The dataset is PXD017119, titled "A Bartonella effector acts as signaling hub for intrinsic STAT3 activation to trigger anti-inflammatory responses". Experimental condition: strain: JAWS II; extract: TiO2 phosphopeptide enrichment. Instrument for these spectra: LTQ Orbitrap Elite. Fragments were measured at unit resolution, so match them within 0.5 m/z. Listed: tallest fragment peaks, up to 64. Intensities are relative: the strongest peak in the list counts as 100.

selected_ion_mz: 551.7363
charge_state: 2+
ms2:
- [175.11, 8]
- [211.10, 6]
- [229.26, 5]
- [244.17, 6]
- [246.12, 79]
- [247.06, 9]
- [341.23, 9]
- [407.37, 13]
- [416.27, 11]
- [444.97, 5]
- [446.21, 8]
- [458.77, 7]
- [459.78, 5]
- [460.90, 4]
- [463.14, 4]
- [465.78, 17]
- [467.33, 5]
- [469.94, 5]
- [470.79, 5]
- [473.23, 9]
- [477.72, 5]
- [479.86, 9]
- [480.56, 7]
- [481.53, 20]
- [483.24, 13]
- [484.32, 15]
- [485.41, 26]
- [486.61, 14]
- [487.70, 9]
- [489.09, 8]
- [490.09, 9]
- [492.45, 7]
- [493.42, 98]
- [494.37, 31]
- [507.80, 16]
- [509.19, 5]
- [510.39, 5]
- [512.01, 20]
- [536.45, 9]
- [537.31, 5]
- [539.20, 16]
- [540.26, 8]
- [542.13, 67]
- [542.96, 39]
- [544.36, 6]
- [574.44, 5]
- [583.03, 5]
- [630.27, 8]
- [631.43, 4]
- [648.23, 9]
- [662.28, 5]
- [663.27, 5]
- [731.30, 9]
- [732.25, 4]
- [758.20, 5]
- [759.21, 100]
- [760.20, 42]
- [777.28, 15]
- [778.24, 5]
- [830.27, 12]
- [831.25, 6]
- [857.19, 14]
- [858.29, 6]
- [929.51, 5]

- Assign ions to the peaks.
  175.11: y1 +R, 246.12: y2 +A, 857.19: b7, 229.26: y2-NH3, 648.23: y6-H3PO4, 777.28: y7-H3PO4, 467.33: y8-H3PO4²⁺, 211.10: b2-NH3, 483.24: b5-H3PO4, 630.27: b6-H3PO4, 759.21: b7-H3PO4, 830.27: b8-H3PO4, 631.43: b6-H3PO4 13C, 760.20: b7-H3PO4 13C, 778.24: y7-H3PO4 13C, 831.25: b8-H3PO4 13C

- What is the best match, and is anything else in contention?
  AREGS(ph)FEAR, 0.99

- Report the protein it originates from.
  1-phosphatidylinositol 4,5-bisphosphate phosphodiesterase gamma-1 (Plcg1, Q62077), residues 1244 to 1252.

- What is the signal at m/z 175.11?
  The ion observed at m/z 175.11 is y1. It represents the last residue (R), charge 1+.

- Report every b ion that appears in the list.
  b7.

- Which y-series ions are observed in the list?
  y1 and y2.